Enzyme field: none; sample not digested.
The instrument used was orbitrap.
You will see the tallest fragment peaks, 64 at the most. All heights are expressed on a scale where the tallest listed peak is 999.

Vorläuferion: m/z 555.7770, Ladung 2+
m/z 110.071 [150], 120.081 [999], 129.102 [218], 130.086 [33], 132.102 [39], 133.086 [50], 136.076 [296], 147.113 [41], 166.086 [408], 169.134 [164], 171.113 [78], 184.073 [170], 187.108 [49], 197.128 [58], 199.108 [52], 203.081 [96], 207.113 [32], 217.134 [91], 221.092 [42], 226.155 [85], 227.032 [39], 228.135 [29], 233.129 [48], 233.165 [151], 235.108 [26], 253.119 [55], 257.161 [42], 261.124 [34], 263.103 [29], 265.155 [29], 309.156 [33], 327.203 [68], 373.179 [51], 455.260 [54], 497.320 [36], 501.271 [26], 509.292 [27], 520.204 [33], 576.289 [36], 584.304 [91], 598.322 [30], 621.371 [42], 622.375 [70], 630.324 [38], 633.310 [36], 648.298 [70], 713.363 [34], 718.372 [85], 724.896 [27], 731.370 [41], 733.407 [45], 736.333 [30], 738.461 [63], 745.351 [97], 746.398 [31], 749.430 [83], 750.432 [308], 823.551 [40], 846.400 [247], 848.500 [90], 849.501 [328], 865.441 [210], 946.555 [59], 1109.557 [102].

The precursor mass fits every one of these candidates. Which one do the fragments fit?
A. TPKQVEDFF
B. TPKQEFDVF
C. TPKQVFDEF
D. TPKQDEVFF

Final answer: B, TPKQEFDVF. Count of matched b and y ions: 5 for A, 9 for B, 5 for C and 5 for D.

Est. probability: 99%
Identified fragments: 166.086 [y1], 265.155 [y2], 199.108 [b2], 327.203 [b3], 455.260 [b4], 228.135 [b4++], 584.304 [b5], 731.370 [b6], 846.400 [b7], 713.363 [b6-H2O], 171.113 [a2], 520.204 [int. QEFD], 630.324 [int. PKQEF], 745.351 [int. PKQEFD], 120.081 [imm. F]